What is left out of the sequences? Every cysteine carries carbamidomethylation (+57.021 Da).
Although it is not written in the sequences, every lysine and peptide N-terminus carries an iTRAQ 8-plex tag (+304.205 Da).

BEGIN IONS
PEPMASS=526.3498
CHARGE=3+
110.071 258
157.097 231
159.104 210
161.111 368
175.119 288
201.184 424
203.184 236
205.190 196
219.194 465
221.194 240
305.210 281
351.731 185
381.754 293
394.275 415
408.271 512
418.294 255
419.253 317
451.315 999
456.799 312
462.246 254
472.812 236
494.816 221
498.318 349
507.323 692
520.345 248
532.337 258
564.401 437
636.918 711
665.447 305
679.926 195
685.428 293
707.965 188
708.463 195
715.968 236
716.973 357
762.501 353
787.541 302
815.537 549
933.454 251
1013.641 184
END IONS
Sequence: IRGALPTIK
Confidence: almost certain
Not ruled out: none
Mods: only the fixed ones
Backbone bonds with an ion: 6 of 8
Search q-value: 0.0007
Order taken from the database: R2-A4
Explained peaks:
305.210,whole tag
351.731,b4++
381.754,y4++
408.271,b5++
418.294,b1
451.315,y1
456.799,b6++
498.318,b7-H2O++
507.323,b7++
520.345,precursor-H2O+++
564.401,y2
665.447,y3
685.428,b4-NH3
762.501,y4
787.541,a5
815.537,b5
1013.641,b7

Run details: The sample originates from Phaeodactylum tricornutum. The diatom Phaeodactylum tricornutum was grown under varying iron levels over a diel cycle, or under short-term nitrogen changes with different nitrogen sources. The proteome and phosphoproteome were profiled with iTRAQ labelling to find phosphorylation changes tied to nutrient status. Sample conditions: material: cells. The sample was digested using trypsin. What were the spectra measured on? LTQ Orbitrap Velos.